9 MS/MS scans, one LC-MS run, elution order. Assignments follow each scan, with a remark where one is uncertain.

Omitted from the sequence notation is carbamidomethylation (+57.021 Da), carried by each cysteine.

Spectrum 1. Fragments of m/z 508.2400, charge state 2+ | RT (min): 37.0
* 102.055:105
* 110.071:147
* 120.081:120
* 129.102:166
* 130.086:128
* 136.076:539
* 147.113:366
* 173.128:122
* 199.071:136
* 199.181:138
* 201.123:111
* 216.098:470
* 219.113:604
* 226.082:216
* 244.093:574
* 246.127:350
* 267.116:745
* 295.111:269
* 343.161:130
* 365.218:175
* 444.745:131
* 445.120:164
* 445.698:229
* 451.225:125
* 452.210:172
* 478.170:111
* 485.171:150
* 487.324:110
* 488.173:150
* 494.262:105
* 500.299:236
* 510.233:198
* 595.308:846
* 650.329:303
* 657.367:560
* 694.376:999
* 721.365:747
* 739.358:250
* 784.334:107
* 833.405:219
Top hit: YMASLQM[Oxidation]R
Conf.: 35%
Explained peaks: y5 = 650.329 | y6 +A = 721.365 | b2 +YM = 295.111 | y6-CH4SO = 657.367 | a2 = 267.116 | imm Y = 136.076

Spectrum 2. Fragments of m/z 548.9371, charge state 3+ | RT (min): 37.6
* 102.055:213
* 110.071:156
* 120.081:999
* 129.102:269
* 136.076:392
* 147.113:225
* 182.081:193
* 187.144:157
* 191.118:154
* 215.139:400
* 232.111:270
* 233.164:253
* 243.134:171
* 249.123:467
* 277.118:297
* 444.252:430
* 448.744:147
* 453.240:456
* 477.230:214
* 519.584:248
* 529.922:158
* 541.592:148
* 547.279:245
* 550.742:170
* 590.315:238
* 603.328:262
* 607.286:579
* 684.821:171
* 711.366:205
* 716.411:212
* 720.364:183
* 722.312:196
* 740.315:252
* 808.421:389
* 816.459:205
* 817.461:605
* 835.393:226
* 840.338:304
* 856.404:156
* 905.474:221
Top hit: LEGDHSTPPSAYGSVK
Conf.: 90%
Molecular formula: C71H109N19O26 | Precursor error: +6.3 ppm | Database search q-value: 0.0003 | Stretches of unproven order: L1-E2, G3-H5, S6-T7, S10-V15
Explained peaks: y1 +K = 147.113 | y7 = 711.366 | y8 +P = 808.421 | y9 +P = 905.474 | y9²⁺ = 453.240 | y11²⁺ +ST = 547.279 | b2 +LE = 243.134 | b7 = 740.315 | y1-H2O = 129.102 | b7-H2O = 722.312 | a2 = 215.139 | imm E = 102.055 | imm H = 110.071 | imm Y = 136.076

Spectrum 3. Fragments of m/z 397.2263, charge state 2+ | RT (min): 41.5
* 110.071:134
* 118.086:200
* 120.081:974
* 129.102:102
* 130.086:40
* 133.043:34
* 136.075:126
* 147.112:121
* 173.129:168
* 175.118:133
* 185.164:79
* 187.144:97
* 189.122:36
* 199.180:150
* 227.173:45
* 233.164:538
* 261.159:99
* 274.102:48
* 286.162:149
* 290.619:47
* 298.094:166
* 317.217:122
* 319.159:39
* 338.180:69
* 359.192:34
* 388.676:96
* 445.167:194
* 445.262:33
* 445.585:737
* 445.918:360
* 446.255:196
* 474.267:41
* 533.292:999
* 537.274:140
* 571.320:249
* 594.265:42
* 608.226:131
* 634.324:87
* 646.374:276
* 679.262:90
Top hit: FLSEGLK
Conf.: 99%
Molecular formula: C37H60N8O11 | Precursor error: -0.1 ppm | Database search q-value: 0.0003 | Stretches of unproven order: G5-L6
Explained peaks: y1 +K = 147.112 | y3 +GL = 317.217 | y4 +E = 446.255 | y5 +S = 533.292 | y6 +L = 646.374 | b2 +FL = 261.159 | y1-H2O = 129.102 | y1-NH3 = 130.086 | a2 = 233.164 | internal SEG = 274.102 | imm F = 120.081

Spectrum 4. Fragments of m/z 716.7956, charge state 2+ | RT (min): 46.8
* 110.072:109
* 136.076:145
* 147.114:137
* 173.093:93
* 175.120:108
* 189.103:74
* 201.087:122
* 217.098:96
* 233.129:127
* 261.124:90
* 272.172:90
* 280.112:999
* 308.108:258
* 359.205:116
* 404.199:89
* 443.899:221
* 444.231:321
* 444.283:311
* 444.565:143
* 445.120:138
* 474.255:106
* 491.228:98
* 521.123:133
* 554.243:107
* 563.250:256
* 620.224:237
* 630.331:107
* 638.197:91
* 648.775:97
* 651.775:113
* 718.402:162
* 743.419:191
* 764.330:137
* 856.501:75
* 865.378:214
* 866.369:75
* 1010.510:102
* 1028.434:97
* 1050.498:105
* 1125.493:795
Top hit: CFPYTGTDSPCK
Conf.: 99%
Molecular formula: C61H89N15O21S2 | Precursor error: -2.3 ppm | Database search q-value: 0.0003 | Stretches of unproven order: C1-F2, G6-D8, P10-C11
Explained peaks: y1 +K = 147.114 | y3 +PC = 404.199 | y4 +S = 491.228 | y7 +GTD = 764.330 | y8 +T = 865.378 | y9 +Y = 1028.434 | y10 +P = 1125.493 | y10²⁺ = 563.250 | b2 +CF = 308.108 | y10-H2O²⁺ = 554.243 | a2 = 280.112 | internal PY-CO = 233.129 | internal PY = 261.124 | imm Y = 136.076

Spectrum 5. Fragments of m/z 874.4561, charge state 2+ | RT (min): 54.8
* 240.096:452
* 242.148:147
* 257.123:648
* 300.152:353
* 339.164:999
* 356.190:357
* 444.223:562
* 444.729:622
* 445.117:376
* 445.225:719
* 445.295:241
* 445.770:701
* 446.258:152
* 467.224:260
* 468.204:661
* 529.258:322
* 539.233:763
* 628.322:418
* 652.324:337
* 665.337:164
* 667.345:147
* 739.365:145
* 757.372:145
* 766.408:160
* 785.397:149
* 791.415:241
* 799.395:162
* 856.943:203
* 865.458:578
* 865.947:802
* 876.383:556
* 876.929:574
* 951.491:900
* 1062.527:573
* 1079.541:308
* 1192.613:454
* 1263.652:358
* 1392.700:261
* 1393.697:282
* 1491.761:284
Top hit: QQVEALQGQVQHLQAA
Conf.: 90%
Molecular formula: C74H122N24O25 | Precursor error: -2.1 ppm | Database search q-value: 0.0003 | Stretches of unproven order: A5-L6, G8-Q9, Q11-A16
Explained peaks: y6 = 667.345 | y7 +V = 766.408 | y9 +GQ = 951.491 | y10 +Q = 1079.541 | y12 +AL = 1263.652 | y13 +E = 1392.700 | y14 +V = 1491.761 | b2 +QQ = 257.123 | b3 +V = 356.190 | y10-NH3 = 1062.527 | b2-NH3 = 240.096 | b3-NH3 = 339.164 | b4-H2O = 467.224 | b4-NH3 = 468.204 | b5-NH3 = 539.233 | b6-NH3 = 652.324 | b11-NH3 = 1192.613 | b12-NH3²⁺ = 665.337 | b14-H2O²⁺ = 785.397 | prec-H2O²⁺ = 865.458 | prec-NH3²⁺ = 865.947 | internal LQ = 242.148 | internal VEA = 300.152 | y13 M+1 = 1393.697

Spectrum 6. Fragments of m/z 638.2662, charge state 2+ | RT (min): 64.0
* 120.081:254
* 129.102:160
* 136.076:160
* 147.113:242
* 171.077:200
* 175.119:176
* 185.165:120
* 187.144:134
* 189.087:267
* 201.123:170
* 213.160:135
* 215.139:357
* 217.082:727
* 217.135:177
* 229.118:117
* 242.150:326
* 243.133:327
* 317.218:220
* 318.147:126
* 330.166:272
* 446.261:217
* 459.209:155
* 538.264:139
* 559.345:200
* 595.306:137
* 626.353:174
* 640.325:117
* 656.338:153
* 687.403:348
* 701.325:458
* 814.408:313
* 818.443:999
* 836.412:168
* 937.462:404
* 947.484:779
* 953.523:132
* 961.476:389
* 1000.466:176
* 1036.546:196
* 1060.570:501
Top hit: DCSGNFCLFR
Conf.: 55%
Explained peaks: y1 +R = 175.119 | y4 +CLF = 595.306 | y8 = 1000.466 | imm F = 120.081

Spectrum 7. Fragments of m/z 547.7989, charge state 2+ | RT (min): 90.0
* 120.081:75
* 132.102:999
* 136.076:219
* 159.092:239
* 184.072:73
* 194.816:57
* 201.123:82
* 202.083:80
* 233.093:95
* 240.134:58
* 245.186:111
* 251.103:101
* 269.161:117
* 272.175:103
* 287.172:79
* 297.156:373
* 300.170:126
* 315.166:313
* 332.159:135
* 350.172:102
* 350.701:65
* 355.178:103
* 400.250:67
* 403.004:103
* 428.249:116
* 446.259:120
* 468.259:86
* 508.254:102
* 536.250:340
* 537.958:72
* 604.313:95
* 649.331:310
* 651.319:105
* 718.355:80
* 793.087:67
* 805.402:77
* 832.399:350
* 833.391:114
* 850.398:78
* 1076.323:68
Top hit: YSVWIGGSIL
Conf.: 99%
Molecular formula: C53H79N11O14 | Precursor error: +2.2 ppm | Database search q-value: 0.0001 | Stretches of unproven order: Y1-S2, G6-S8
Explained peaks: y1 +L = 132.102 | y2 +I = 245.186 | y5 +GGS = 446.259 | b2 +YS = 251.103 | b3 +V = 350.172 | b4 +W = 536.250 | b5 +I = 649.331 | b8 +GGS = 850.398 | y5-H2O = 428.249 | b2-H2O = 233.093 | b3-H2O = 332.159 | b8-H2O = 832.399 | a4 = 508.254 | internal GGS-H2O = 184.072 | internal SI = 201.123 | internal GGS = 202.083 | internal WI-CO = 272.175 | internal WI = 300.170 | internal IGGS = 315.166 | imm Y = 136.076 | imm W = 159.092

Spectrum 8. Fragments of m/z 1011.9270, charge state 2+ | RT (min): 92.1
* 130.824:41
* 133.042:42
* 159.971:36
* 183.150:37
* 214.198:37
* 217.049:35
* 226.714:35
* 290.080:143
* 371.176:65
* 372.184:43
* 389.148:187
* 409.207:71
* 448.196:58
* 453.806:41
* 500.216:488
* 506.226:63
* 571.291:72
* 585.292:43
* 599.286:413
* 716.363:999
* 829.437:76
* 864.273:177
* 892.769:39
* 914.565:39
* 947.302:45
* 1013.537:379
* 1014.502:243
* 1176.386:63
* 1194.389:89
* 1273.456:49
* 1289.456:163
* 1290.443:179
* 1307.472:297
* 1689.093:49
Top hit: ECDTDGWTNDIPICEVV
Conf.: 90%
Molecular formula: C84H127N21O33S2 | Precursor error: +2.4 ppm | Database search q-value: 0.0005 | Stretches of unproven order: E1-C2, D3-W7, T8-D10, P12-I13, C14-V17
Explained peaks: y4 = 506.226 | y6 +PI = 716.363 | y7 +I = 829.437 | b2 +EC = 290.080 | b7 = 864.273 | b10 +TND = 1194.389 | b11 +I = 1307.472 | b8-H2O = 947.302 | b10-H2O = 1176.386 | b11-H2O = 1289.456 | b11-NH3 = 1290.443 | internal CEV = 389.148 | internal PICE = 500.216 | imm C(cam) = 133.042

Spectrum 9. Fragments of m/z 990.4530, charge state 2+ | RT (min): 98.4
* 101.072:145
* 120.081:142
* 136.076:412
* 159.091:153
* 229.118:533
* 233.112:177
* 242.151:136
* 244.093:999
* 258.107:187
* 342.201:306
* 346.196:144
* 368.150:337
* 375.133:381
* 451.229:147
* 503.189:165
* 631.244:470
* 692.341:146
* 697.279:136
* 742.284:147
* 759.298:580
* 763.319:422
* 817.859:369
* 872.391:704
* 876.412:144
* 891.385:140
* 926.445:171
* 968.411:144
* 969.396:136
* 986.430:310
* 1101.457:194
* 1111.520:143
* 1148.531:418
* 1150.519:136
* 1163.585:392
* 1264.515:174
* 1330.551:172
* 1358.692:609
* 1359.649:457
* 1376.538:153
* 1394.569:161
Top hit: DQMQQQLNDYEQLLDV
Conf.: 99%
Molecular formula: C83H130N22O32S | Precursor error: -1.4 ppm | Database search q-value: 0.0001 | Stretches of unproven order: D1-Q2, E11-L13, D15-V16
Explained peaks: y2 +DV = 233.112 | y3 +L = 346.196 | b2 +DQ = 244.093 | b3 +M = 375.133 | b4 +Q = 503.189 | b5 +Q = 631.244 | b6 +Q = 759.298 | b7 +L = 872.391 | b8 +N = 986.430 | b9 +D = 1101.457 | b10 +Y = 1264.515 | b6-NH3 = 742.284 | b8-H2O = 968.411 | b8-NH3 = 969.396 | b11-NH3 = 1376.538 | internal LD = 229.118 | internal QL = 242.151 | internal EQ = 258.107 | internal LLD = 342.201 | imm Q = 101.072 | imm Y = 136.076

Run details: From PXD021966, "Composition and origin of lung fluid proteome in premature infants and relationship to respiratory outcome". Taxonomy: Homo sapiens. Global proteomics of tracheal aspirate and plasma from intubated extremely premature infants with lung injury, to find the composition and origin of lung fluid proteins and candidate biomarkers of later respiratory outcome. This deposit contains tracheal aspirate and plasma runs from different infants. Enzyme used for proteolysis: trypsin. Spectra were recorded on Q Exactive using HCD fragmentation.